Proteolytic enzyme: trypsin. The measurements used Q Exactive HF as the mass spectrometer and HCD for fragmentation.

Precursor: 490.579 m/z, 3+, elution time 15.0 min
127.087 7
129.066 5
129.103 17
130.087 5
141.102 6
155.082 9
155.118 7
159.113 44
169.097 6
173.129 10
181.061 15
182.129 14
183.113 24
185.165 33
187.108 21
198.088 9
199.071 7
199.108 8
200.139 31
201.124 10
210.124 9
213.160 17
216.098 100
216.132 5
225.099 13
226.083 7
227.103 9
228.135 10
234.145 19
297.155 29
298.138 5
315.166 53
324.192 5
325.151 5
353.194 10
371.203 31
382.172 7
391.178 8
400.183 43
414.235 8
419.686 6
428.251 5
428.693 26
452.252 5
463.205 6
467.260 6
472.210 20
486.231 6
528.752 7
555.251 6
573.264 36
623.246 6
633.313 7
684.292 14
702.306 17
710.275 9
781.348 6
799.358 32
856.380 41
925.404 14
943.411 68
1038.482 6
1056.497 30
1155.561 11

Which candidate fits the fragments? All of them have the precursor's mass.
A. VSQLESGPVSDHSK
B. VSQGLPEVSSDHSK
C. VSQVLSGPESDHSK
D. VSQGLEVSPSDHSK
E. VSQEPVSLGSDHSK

It's C: VSQVLSGPESDHSK. b and y ions that find a matching peak: 8 for A, 7 for B, 17 for C, 7 for D and 7 for E.

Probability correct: 0.99
Peak identities: 127.087 (int. GP-CO); 129.103 (y1-H2O); 130.087 (y1-NH3); 155.082 (int. GP); 159.113 (a2); 169.097 (b2-H2O); 173.129 (int. LS-CO); 183.113 (int. LS-H2O); 185.165 (int. VL-CO); 187.108 (b2); 198.088 (int. SQ-H2O); 199.108 (int. PE-CO); 200.139 (int. QV-CO); 201.124 (int. LS); 213.160 (int. VL); 216.098 (int. SQ); 216.132 (y2-H2O); 225.099 (int. HS); 227.103 (int. PE); 228.135 (int. QV); 234.145 (y2); 297.155 (b3-H2O); 298.138 (b3-NH3); 315.166 (b3); 353.194 (y3-H2O); 371.203 (y3); 391.178 (y7-H2O++); 400.183 (y7++); 414.235 (b4); 419.686 (y8-H2O++); 428.251 (int. SQVL); 428.693 (y8++); 463.205 (y9-H2O++); 472.210 (y9++); 486.231 (y4); 528.752 (y10++); 555.251 (y5-H2O); 573.264 (y5); 633.313 (y12-H2O++); 684.292 (y6-H2O); 702.306 (y6); 781.348 (y7-H2O); 799.358 (y7); 856.380 (y8); 925.404 (y9-H2O); 943.411 (y9); 1038.482 (y10-H2O); 1056.497 (y10); 1155.561 (y11)